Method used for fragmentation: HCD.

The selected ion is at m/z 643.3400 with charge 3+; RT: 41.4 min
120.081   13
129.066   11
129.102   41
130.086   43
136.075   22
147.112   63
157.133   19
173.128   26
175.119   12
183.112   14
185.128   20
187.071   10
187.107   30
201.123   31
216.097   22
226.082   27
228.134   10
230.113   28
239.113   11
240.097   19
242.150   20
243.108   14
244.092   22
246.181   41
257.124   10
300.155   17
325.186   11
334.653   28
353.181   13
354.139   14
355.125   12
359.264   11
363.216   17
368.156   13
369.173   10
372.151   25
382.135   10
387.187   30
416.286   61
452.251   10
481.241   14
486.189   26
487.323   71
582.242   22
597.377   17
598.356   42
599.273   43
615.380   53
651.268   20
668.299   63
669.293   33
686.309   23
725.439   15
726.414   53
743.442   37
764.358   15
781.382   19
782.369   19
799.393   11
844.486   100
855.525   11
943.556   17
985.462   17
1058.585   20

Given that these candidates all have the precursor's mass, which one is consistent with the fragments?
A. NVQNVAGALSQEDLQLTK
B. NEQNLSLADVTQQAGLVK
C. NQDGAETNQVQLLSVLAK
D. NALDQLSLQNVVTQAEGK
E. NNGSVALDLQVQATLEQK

B; NEQNLSLADVTQQAGLVK. Matched ions (b and y): 1 for A, 17 for B, 3 for C, 1 for D and 1 for E.

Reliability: 99%
Peak annotations: 129.066 -> internal AG, 129.102 -> y1-H2O, 130.086 -> y1-NH3, 147.112 -> y1, 157.133 -> internal LA-CO, 173.128 -> internal LS-CO, 183.112 -> internal LS-H2O, 185.128 -> internal LA, 187.071 -> internal AD, 201.123 -> internal LS, 216.097 -> a2, 226.082 -> b2-H2O, 228.134 -> internal NL, 230.113 -> internal TQ, 242.150 -> internal AGL, 243.108 -> internal QN, 244.092 -> b2, 246.181 -> y2, 257.124 -> internal QQ, 300.155 -> internal LAD, 354.139 -> b3-H2O, 355.125 -> b3-NH3, 359.264 -> y3, 372.151 -> b3, 387.187 -> internal SLAD, 416.286 -> y4, 486.189 -> b4, 487.323 -> y5, 598.356 -> y6-NH3, 599.273 -> b5, 615.380 -> y6, 668.299 -> b6-H2O, 686.309 -> b6, 726.414 -> y7-NH3, 743.442 -> y7, 781.382 -> b7-H2O, 782.369 -> b7-NH3, 799.393 -> b7, 844.486 -> y8, 943.556 -> y9, 985.462 -> b9, 1058.585 -> y10